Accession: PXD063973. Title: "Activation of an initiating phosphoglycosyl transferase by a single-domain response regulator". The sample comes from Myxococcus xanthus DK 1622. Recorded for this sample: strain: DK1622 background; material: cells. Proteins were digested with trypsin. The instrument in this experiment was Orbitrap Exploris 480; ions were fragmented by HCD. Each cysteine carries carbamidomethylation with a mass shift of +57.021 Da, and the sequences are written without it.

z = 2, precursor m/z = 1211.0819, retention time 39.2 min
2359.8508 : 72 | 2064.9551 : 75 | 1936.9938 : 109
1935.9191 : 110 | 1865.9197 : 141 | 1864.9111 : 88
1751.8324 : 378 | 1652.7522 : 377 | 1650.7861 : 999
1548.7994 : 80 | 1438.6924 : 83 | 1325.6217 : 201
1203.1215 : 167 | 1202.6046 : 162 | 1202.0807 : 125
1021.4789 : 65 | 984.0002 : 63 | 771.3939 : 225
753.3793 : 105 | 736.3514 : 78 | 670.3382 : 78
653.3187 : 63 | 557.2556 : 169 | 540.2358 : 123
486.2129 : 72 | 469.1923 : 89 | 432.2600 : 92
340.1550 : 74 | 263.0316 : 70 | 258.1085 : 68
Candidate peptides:
1) QEVEALTPDISAFAESWDSVAR - 90%
PTMs: none; Formula: C106H161N27O38; Monoisotopic mass: 2420.1496 Da; Precursor error: -0.1 ppm; Explained intensity: 73%; Protein: ABC transporter, ATP-binding protein (MXAN_3986, Q1D5A7); Residues: 74-95; Observed mass: 2420.149 Da
Matched peaks:
432.2600: y(4)
1325.6217: y(12)
1438.6924: y(13) +I
1650.7861: y(15) +PD
1751.8324: y(16) +T
1864.9111: y(17) +L
1935.9191: y(18) +A
2064.9551: y(19) +E
258.1085: b(2) +QE
486.2129: b(4) +VE
557.2556: b(5) +A
670.3382: b(6) +L
771.3939: b(7) +T
340.1550: b(3)-NH3
469.1923: b(4)-NH3
540.2358: b(5)-NH3
653.3187: b(6)-NH3
753.3793: b(7)-H2O
1202.0807: precursor-H2O^2+
1865.9197: y(17) isotope